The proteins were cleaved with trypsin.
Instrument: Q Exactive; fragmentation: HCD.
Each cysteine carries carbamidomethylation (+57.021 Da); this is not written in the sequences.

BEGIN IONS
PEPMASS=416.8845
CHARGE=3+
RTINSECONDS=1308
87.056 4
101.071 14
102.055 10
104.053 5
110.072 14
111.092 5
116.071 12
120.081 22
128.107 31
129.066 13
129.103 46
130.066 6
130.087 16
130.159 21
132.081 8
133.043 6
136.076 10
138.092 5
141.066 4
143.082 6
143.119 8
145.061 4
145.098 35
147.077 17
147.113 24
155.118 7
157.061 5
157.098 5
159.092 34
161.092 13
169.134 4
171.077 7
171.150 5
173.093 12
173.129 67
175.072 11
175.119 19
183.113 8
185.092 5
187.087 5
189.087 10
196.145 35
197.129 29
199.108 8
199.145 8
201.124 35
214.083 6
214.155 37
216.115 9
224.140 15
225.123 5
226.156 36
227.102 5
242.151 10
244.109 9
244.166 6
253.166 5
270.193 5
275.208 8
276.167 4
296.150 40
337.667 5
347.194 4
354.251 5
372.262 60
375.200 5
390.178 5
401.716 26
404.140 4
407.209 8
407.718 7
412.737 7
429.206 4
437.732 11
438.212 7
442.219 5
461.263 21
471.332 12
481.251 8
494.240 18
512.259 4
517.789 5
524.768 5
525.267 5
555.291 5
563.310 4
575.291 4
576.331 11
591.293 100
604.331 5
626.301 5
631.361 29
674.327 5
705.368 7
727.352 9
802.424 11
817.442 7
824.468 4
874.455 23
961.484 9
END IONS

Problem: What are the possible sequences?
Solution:
1) VTSSGWCVPKK, 0.99

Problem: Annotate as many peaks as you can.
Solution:
173.129	a2
372.262	y3
129.103	y1-H2O
201.124	b2
159.092	immonium W
631.361	y5
147.113	y1
874.455	y7
130.087	y1-NH3
471.332	y4
437.732	y7^2+
275.208	y2
481.251	y8^2+
183.113	b2-H2O
817.442	y6
133.043	immonium C(cam)
525.267	y9^2+ isotope
524.768	y9^2+
354.251	y3-H2O
404.140	internal GWC
575.291	y10^2+

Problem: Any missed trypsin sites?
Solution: 1 skipped, after K10.

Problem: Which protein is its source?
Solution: Glucan endo-1,3-beta-glucosidase 7 (At4g34480, Q9M069, Arabidopsis thaliana), residues 359 to 369; the same sequence is also encoded elsewhere (other genes: 4).

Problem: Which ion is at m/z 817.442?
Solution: The peak at m/z 817.442 is the ion y6, which here means the last 6 residues (WCVPKK), charge 1+.